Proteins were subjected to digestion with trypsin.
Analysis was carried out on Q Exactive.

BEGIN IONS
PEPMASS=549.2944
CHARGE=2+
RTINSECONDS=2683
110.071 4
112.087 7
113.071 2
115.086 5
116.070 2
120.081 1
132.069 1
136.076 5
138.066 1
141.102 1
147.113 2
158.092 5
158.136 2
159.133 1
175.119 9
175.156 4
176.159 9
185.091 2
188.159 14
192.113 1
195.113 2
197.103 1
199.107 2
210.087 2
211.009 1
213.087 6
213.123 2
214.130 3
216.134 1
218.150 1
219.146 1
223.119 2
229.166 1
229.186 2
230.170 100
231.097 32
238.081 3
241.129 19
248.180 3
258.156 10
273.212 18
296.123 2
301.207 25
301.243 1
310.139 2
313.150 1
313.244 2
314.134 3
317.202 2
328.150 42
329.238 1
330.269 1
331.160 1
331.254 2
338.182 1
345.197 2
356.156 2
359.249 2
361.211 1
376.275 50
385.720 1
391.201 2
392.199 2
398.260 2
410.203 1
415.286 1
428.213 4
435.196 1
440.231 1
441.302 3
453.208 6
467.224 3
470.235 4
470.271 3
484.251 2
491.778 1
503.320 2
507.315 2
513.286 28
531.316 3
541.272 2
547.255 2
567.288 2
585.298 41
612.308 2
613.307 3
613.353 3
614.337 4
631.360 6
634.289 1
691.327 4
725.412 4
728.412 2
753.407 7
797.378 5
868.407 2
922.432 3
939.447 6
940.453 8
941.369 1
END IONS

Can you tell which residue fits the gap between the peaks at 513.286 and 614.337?
The separation is 101.051, consistent with threonine (T) at residue mass 101.048.

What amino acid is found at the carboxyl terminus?
It is aspartate (D).

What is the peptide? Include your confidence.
{"(tmt)-APDTRPPD": "99%"}

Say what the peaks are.
230.170 [tag ion], 328.150 [y3], 585.298 [y5], 231.097 [y2], 513.286 [b3], 301.207 [b1], 273.212 [a1], 753.407 [b5-NH3], 112.087 [imm(R-NH3)], 213.087 [y2-H2O], 797.378 [y7], 470.235 [PDTR internal], 614.337 [b4], 314.134 [PDT internal], 467.224 [y4-NH3], 398.260 [b2], 484.251 [y4], 310.139 [y3-H2O], 296.123 [PDT-H2O internal], 567.288 [y5-H2O], 385.720 [b5^2]

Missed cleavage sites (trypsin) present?
No site was missed.

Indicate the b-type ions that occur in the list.
b1, b2, b3, b4 and b5.

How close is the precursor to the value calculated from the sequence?
Referenced to the computed m/z of 549.2931, the error is +2.4 ppm.